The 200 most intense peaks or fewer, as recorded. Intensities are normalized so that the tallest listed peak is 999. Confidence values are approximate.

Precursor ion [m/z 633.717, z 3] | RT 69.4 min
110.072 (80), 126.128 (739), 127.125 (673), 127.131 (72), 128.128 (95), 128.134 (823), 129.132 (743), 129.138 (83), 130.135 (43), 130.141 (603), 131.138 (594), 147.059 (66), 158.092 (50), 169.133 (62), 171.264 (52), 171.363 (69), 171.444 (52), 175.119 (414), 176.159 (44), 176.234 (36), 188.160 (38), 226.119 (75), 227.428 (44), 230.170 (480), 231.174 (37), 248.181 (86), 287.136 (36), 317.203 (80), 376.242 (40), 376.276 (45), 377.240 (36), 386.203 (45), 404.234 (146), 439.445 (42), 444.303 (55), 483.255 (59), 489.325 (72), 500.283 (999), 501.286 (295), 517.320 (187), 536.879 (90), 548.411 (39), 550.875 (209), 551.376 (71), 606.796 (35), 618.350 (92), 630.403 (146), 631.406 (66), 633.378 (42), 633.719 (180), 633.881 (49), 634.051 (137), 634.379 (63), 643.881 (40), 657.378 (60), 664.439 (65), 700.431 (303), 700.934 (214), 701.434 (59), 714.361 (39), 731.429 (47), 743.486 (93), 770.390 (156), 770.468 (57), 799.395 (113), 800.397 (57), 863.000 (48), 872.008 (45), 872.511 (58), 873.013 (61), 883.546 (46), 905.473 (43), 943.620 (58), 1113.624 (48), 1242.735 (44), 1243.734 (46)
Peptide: (tmt)-SSIIIK(tmt)PSDPVER [99%]
Cleavages seen: 8 of 12; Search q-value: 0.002; Order not shown by the fragments: P7-D9, P10-E12
Ion assignments: 126.128 -> reporter, 127.125 -> reporter, 127.131 -> reporter, 128.128 -> reporter, 128.134 -> reporter, 129.132 -> reporter, 129.138 -> reporter, 130.135 -> reporter, 130.141 -> reporter, 131.138 -> reporter, 158.092 -> y1-NH3, 175.119 -> y1, 230.170 -> cleaved tag, 231.174 -> cleaved tag M+1, 287.136 -> y2-NH3, 317.203 -> b1, 376.242 -> a2, 386.203 -> y3-NH3, 404.234 -> b2, 483.255 -> y4-NH3, 489.325 -> a3, 500.283 -> y4, 501.286 -> y4 M+1, 517.320 -> b3, 550.875 -> b6++, 551.376 -> b6++ M+1, 630.403 -> b4, 631.406 -> b4 M+1, 633.719 -> precursor+++, 634.051 -> precursor+++ M+1, 657.378 -> int K(tmt)PSD, 700.431 -> b9++, 700.934 -> b9++ M+1, 701.434 -> b9++ M+2, 743.486 -> b5, 799.395 -> y7, 800.397 -> y7 M+1

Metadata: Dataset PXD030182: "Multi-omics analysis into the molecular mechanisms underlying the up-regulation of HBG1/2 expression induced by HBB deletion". Taxonomy: Homo sapiens. Conditions of this sample: strain: HUDEP2; material: cells; mixed conditions: wild type and HBB knockout. Enzyme used for proteolysis: trypsin. Spectra were recorded on LTQ Orbitrap using HCD fragmentation.